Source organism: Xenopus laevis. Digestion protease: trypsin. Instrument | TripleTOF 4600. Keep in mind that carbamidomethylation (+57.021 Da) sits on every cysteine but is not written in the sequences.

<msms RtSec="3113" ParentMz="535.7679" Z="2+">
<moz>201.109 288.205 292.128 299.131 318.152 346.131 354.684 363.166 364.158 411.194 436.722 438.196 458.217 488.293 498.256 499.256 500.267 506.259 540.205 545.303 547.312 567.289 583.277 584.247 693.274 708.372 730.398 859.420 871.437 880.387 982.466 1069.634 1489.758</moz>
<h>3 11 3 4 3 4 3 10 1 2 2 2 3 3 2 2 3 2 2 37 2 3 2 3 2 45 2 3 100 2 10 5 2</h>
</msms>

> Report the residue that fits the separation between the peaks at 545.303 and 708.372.
The difference is 163.069, which corresponds to tyrosine (Y), residue mass 163.063.

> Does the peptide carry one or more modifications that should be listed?
Nope.

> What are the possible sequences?
AQYYGAEIR
Est. probability: 99%

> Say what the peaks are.
871.437 (y7) | 708.372 (y6) | 545.303 (y5) | 288.205 (y2) | 982.466 (y8-NH3) | 363.166 (b3) | 292.128 (int. QY) | 354.684 (y6(2+))